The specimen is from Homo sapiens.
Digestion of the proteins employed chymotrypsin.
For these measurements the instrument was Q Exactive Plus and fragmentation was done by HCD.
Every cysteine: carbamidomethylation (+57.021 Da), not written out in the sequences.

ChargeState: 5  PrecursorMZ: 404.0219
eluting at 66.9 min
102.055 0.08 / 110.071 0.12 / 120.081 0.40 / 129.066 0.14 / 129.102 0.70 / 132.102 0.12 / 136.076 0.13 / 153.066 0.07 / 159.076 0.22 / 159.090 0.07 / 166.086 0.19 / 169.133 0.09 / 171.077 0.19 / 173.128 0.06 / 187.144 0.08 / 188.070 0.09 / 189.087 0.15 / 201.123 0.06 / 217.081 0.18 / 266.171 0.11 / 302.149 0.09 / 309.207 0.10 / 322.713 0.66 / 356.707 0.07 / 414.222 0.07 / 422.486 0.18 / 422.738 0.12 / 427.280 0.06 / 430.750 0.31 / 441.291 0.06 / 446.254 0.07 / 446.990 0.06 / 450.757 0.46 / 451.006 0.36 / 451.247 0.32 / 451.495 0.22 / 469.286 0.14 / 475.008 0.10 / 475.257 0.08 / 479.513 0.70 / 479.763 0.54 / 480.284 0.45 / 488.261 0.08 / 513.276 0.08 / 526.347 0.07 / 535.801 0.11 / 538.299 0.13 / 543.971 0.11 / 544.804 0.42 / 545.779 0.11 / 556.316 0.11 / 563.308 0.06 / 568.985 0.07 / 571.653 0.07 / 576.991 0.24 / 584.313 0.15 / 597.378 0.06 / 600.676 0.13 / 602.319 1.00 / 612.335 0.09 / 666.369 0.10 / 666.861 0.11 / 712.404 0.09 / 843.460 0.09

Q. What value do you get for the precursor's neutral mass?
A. By the relation M = (m/z − 1.00728) × 5, M is 2015.073 Da.

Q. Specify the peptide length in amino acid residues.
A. 18 amino acid residues.

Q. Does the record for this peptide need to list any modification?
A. No modifications to list.

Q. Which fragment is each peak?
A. {"132.10": "y1", "322.71": "y5++", "430.75": "y7++", "480.28": "y8++", "544.80": "y9++", "602.32": "y10++", "666.37": "y11++", "543.97": "y14+++", "576.99": "y15+++", "600.68": "y16+++", "217.08": "b2", "843.46": "y7-NH3", "535.80": "y9-H2O++", "189.09": "a2", "427.28": "int RAAK", "102.06": "immonium E"}

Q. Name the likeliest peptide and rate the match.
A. TDAVRAAKDEVSESRRLL
Reliability: 0.99
Alternatives: none close

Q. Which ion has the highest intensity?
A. m/z 602.319, ion y10++, the last 10 residues (DEVSESRRLL), charge 2+.

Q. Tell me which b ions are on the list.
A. b2.

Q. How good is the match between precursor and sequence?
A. The deviation from the calculated m/z of 404.0225 is -1.4 ppm.